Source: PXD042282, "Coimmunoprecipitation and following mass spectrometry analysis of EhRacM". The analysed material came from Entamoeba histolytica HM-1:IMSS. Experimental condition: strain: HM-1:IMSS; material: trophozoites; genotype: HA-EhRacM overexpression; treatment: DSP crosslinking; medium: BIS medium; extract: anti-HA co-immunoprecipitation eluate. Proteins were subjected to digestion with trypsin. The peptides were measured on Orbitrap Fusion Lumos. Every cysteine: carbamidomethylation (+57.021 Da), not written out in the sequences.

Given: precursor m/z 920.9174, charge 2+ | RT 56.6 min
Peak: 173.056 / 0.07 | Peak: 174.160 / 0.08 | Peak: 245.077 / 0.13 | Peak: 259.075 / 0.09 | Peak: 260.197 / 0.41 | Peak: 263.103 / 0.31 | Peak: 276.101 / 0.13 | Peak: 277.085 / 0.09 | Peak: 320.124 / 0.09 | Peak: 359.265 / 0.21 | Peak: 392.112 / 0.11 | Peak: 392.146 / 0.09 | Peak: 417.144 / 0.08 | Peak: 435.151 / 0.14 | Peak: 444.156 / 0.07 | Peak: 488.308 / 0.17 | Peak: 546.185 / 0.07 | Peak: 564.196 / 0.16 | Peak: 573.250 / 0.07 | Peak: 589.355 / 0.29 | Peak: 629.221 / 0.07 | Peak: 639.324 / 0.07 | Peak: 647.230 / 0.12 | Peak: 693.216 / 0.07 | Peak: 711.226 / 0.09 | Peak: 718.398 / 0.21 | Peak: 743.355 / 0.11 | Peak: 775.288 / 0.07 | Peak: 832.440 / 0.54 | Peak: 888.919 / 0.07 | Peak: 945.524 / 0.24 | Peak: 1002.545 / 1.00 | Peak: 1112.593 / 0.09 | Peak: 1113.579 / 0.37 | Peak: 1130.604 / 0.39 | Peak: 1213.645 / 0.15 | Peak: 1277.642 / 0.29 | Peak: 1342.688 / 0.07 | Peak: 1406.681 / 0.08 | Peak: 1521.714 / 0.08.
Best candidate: GDFDEM(ox)QGLNETEVIK
Certainty: 99%
Alternative assignments: none
Mods: oxidation on M6
Theoretical neutral mass: 1839.8197 Da
Precursor mass error: +0.3 ppm
Intensity explained: 94%
Bond coverage: 13 of 15
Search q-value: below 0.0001
Source protein: Vacuolar protein sorting-associated protein 29 (EHI_025270, A0A8U0WPU6)
Precursor neutral mass: 1839.820 Da
What each peak is:
1002.545	y9
832.440	y7
260.197	y2
1130.604	y10
1113.579	y10-NH3
263.103	int(DF)
1277.642	y11
589.355	y5
945.524	y8
718.398	y6
359.265	y3
488.308	y4
564.196	b5
1213.645	y11-CH4SO
435.151	b4
245.077	int(DE)
276.101	int(M(ox)Q)
647.230	b6-CH4SO
392.112	int(DEM(ox))
259.075	int(EM(ox)-H2O)
320.124	b3
711.226	b6
1112.593	y10-H2O
392.146	int(FDE)
277.085	int(EM(ox))
1406.681	y12
417.144	b4-H2O
1521.714	y13
546.185	b5-H2O
775.288	b7-CH4SO
888.919	p-CH4SO²⁺
1342.688	y12-CH4SO
639.324	y11²⁺
173.056	b2
693.216	b6-H2O